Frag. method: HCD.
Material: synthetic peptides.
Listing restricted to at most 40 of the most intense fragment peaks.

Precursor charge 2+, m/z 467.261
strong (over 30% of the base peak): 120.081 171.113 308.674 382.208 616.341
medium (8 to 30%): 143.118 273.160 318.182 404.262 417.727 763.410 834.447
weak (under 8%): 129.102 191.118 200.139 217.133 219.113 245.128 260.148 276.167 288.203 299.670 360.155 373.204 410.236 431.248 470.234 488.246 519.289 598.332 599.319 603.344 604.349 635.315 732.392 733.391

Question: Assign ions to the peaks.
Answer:
y3+ +TRK	404.26
y4+ +D	519.29
y4++	260.15
y5+ +P	616.34
y5++	308.67
y6+ +F	763.41
y6++	382.21
y7+ +A	834.45
y7++	417.73
b2+ +VA	171.11
b3+ +F	318.18
y1-H2O+	129.10
y5-H2O+	598.33
y5-NH3+	599.32
y5-H2O++	299.67
y6-H2O++	373.20
a2+	143.12
internal AF-CO	191.12
internal FP-CO	217.13
internal AF	219.11
internal FP	245.13
internal FPD	360.16
internal PDTR	470.23
F immonium	120.08

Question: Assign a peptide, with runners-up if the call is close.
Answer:
  VAFPDTRK, 99%